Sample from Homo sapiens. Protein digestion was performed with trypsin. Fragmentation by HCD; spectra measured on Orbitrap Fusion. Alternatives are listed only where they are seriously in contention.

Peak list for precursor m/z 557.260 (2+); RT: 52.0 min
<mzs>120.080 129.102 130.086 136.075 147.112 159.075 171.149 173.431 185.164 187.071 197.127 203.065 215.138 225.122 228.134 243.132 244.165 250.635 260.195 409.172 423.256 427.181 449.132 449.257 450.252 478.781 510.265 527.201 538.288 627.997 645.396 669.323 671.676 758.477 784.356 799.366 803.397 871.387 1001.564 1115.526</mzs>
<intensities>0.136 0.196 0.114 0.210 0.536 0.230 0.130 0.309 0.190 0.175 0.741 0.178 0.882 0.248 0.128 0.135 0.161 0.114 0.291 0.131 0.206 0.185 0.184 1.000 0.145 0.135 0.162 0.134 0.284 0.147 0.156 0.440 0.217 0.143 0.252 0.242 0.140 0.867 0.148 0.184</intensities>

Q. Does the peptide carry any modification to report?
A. None to report.

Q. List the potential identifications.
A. ELSDMDYLK [99%]

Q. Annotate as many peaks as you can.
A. y1-H2O = 129.102, y1-NH3 = 130.086, imm(Y) = 136.075, y1 = 147.112, int. SD = 203.065, a2 = 215.138, b2-H2O = 225.122, b2 = 243.132, y2 = 260.195, y3 = 423.256, b4-H2O = 427.181, int. SDMD = 449.132, y4 = 538.288, y5 = 669.323, y6 = 784.356, y7 = 871.387

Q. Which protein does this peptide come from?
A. Probable RNA-binding protein 19 (RBM19, Q9Y4C8), residues 204 to 212.